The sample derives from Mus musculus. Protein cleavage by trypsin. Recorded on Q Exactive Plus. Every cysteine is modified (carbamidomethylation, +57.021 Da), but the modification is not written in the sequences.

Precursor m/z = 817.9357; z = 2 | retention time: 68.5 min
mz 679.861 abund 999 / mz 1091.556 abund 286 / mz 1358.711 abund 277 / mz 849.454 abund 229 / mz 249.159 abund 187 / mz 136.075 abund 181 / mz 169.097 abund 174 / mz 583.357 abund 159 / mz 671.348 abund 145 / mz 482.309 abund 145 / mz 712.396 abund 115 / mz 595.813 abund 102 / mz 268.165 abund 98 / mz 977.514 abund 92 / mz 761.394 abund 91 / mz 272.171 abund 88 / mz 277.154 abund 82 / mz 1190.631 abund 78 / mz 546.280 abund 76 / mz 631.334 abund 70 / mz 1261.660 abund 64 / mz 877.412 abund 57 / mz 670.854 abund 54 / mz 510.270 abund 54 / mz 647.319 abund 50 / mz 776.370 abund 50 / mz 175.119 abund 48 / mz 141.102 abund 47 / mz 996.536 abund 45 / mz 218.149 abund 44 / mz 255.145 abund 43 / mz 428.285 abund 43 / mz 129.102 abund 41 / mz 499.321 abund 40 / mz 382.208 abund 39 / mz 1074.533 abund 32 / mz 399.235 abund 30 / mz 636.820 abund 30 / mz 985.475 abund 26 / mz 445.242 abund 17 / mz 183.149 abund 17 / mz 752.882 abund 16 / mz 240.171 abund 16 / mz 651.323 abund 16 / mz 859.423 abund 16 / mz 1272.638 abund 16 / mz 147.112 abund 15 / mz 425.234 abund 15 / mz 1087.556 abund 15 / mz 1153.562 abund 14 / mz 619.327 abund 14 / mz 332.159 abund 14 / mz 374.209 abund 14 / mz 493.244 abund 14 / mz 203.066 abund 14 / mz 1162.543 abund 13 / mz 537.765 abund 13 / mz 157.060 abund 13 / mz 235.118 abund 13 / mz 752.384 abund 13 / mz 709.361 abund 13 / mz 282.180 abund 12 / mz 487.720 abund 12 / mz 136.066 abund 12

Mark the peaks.
ion	m/z
y12++	679.86
y9+	1091.56
y12+	1358.71
y7+	849.45
a2+	249.16
immonium Y	136.08
int. PA	169.10
y5+	583.36
y12-NH3++	671.35
y4+	482.31
y6+	712.40
y10++	595.81
int. PAV	268.17
y8+	977.51
y13++	761.39
y2+	272.17
b2+	277.15
y10+	1190.63
y9++	546.28
y11++	631.33
y11+	1261.66
y12-H2O++	670.85
y1+	175.12
int. PA-CO	141.10
y2-NH3+	255.15
int. PAVN	382.21
y9-NH3+	1074.53
b4+	445.24
y13-NH3++	752.88
y7++	425.23
b10+	1153.56
int. YPA	332.16
b3+	374.21
y9-NH3++	537.77
y13-H2O++	752.38

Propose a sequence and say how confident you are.
LYPAVNQHETPLPR
Reliability: high, 99%
Next best: none in contention